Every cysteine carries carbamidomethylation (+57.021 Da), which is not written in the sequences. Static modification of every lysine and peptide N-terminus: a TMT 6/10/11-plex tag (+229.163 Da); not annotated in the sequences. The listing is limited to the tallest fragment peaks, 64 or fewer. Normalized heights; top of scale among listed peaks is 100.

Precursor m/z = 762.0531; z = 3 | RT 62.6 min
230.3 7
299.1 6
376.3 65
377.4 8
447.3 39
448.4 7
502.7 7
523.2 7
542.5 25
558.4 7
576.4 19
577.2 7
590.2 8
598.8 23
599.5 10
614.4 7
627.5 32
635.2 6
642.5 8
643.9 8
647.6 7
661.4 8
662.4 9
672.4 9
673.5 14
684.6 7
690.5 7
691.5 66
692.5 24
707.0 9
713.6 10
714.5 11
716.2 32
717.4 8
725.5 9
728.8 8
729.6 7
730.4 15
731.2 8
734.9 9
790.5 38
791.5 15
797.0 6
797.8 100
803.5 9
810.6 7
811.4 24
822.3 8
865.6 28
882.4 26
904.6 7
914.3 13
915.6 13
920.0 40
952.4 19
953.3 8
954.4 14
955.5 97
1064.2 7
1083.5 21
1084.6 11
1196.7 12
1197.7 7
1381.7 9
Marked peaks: y1 376.3, y2 447.3, y3 576.4, y5 790.5, b3 635.2, b6 954.4, b7 1083.5, b7^2 542.5, b8 1196.7, b8^2 598.8, b9^2 627.5, b10 1381.7, b12^2 797.8, y3-18 558.4, y4-18 673.5, y4 or b10^2 691.5, y1+i 377.4, y2+i 448.4, y3+i 577.2, y5+i 791.5, b7+i 1084.6, b8+i 1197.7
Match: M[+15.9949]EETSMELGQLVDEAK - high
Molecular formula: C90[13C]8H164N20[15N]2O35S2 | Calculated mass: 2283.1380 Da | Precursor error: -0.2 ppm | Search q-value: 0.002

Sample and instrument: Organism(s): Pelagomonas calceolata. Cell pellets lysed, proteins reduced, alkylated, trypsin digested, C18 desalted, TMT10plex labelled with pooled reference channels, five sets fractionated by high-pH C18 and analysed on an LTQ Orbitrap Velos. The sample: strain: CCMP1756; material: cells; medium: Aquil synthetic seawater; mixed conditions: iron replete, deplete and resupply at high and low light, day and night, plus pooled reference; fraction: 4. Enzymatic digestion was performed using trypsin. Precursors were fragmented using CID; instrument: LTQ Orbitrap Velos. Fragment tolerance: 0.5 m/z.